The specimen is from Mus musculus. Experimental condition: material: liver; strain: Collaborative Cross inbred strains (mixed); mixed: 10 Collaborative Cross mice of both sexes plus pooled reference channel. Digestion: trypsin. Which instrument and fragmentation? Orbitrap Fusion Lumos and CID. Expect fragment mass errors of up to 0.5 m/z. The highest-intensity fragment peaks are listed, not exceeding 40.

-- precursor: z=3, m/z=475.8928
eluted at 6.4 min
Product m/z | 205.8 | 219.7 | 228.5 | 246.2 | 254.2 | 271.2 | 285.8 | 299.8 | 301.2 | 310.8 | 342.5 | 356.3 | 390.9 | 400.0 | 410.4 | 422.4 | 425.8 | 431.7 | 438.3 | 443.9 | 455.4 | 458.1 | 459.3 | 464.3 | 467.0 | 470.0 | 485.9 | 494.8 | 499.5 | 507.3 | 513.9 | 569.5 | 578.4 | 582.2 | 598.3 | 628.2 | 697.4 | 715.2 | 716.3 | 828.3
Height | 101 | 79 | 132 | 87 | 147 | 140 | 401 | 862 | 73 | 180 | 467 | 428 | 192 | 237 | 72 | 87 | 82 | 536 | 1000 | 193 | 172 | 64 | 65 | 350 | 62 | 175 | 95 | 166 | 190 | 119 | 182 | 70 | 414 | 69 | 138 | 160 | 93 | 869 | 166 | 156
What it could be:
* [TMT6plex]-AHC[Carbamidomethyl]LSEVEHD (confidence 0.99)
Molecular formula: C56[13C]4H93N16[15N]O21S
Calculated monoisotopic mass: 1424.6557 Da
Share of listed intensity explained: 70%
Bond coverage: 9 of 9
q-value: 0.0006
Protein match: Albumin (Alb, P07724)
Stretches of unproven order: none
Peak identities:
m/z 438.3: b2
m/z 715.2: y6
m/z 299.8: b3^2
m/z 431.7: b9^3
m/z 356.3: b4^2
m/z 578.4: b8^2
m/z 464.3: b6^2
m/z 390.9: b5-18^2
m/z 513.9: b7^2
m/z 470.0: parent-18^3
m/z 455.4: b6-18^2
m/z 494.8: y8^2
m/z 716.3: y6 M+1
m/z 628.2: y5
m/z 828.3: y7
m/z 271.2: y2
m/z 598.3: b3
m/z 485.9: y8-18^2
m/z 219.7: b2^2
m/z 301.2: b1
m/z 410.4: a2
m/z 569.5: b8-18^2